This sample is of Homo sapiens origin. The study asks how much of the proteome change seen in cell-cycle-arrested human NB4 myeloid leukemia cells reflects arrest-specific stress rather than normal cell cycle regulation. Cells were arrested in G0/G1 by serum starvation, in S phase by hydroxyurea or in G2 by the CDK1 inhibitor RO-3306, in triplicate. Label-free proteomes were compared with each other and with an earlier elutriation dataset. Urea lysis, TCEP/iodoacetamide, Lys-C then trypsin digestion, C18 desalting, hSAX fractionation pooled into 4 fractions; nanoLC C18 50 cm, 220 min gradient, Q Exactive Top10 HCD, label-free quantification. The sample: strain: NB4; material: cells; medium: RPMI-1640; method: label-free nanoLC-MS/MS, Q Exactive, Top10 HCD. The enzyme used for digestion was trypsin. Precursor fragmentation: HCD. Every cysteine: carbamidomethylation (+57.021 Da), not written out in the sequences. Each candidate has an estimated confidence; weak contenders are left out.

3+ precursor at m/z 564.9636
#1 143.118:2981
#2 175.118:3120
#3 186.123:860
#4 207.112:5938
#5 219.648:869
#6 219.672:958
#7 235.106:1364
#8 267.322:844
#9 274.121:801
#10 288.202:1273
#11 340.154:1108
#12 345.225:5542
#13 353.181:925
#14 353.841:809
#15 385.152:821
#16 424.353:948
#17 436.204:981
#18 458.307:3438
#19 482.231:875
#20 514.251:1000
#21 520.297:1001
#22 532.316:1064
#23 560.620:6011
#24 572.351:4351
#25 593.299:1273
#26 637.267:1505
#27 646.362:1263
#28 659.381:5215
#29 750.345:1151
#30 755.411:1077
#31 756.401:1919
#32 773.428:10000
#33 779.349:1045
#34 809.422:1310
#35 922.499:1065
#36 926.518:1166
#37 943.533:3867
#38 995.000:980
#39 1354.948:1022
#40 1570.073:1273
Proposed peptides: {"SFECLLGLNSNIGIR": "almost certain, 99%"}
PTMs: only the fixed ones | Molecular formula: C73H121N21O23S | Intensity explained: 64% | Bond coverage: 10 of 14
Assigned peaks: 773.428: y7+, 207.112: a2+, 345.225: y3+, 659.381: y6+, 572.351: y5+, 943.533: y9+, 458.307: y4+, 175.118: y1+, 756.401: y7-NH3+, 637.267: b5+, 235.106: b2+, 288.202: y2+, 926.518: y9-NH3+, 750.345: b6+, 755.411: y7-H2O+, 520.297: y10-NH3++, 274.121: CL internal